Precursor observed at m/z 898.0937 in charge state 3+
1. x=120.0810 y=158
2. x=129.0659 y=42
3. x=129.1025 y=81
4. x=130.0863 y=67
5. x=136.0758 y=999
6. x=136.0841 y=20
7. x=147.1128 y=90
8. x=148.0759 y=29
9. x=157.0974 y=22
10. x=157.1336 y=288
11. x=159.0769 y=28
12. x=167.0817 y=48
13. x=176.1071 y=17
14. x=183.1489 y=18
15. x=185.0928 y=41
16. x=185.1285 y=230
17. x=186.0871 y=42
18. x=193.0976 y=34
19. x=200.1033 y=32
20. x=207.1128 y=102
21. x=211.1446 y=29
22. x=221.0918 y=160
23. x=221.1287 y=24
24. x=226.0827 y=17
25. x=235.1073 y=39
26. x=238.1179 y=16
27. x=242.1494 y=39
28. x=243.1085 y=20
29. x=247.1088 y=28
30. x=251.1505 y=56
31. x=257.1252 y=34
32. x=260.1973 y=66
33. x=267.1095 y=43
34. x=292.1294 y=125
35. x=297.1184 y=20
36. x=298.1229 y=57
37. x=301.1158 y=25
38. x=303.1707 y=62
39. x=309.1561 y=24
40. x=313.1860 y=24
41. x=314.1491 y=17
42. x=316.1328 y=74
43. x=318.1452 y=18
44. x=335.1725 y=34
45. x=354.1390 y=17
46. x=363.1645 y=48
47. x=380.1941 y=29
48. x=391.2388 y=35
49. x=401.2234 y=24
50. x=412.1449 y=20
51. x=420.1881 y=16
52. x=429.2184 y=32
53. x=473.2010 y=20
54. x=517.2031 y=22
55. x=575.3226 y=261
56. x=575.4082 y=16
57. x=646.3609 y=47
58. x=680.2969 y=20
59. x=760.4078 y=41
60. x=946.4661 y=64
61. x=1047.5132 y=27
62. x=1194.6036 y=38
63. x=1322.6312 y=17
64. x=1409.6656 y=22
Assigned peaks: 120.0810 -> imm. F; 129.0659 -> internal-GA; 129.1025 -> y1-H2O; 130.0863 -> y1-NH3; 136.0758 -> imm. Y; 147.1128 -> y1; 157.0974 -> internal-PS-CO; 157.1336 -> a2; 159.0769 -> internal-TG; 167.0817 -> internal-PS-H2O; 185.0928 -> internal-PS; 185.1285 -> b2; 186.0871 -> internal-NA; 193.0976 -> internal-YG-CO; 200.1033 -> internal-AQ; 207.1128 -> internal-AY-CO; 221.0918 -> internal-YG; 235.1073 -> internal-AY; 243.1085 -> internal-QN; 251.1505 -> internal-LH; 257.1252 -> internal-GAQ; 260.1973 -> y2; 267.1095 -> internal-HE; 292.1294 -> internal-AYG; 298.1229 -> internal-PSM-H2O; 301.1158 -> internal-NAD; 316.1328 -> internal-PSM; 354.1390 -> internal-HES; 363.1645 -> internal-AYGA; 380.1941 -> internal-LHE; 391.2388 -> y3; 420.1881 -> internal-YGAQ; 429.2184 -> internal-PSML; 575.3226 -> y5; 646.3609 -> y6; 760.4078 -> y7; 946.4661 -> y9; 1047.5132 -> y10; 1322.6312 -> y13; 1409.6656 -> y14
Best hit: IAYGAQNADLHESGAFTGENAPSMLK
Assignment confidence: fairly high, 90%
Modified residues: none; Molecular formula: C116H178N32O40S; Cleavages seen: 11 of 25; Order taken from the database: I1-A2, Y3-E12, G14-F16, G18-E19, P22-S23

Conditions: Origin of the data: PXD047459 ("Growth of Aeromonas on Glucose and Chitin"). The study covers Aeromonas bestiarum and Aeromonas rivuli. Two Aeromonas strains found in drinking water distribution systems were grown in biological triplicate shake flasks on M9 minimal medium with either glucose or amorphous chitin as the sole carbon (and, for chitin, nitrogen) source. Cell pellets and culture supernatants (secretome) were harvested at the growth plateau and analysed by label-free quantitative shotgun proteomics. The aim was to find the enzymes, transporters and pathways used to degrade and use chitin. Recorded for this sample: strain: DSM 13956; material: culture supernatant (secretome); medium: M9 minimal medium with amorphous chitin 0.5 g/L. For digestion, trypsin was used. Instrument and fragmentation method: Q Exactive HF, HCD.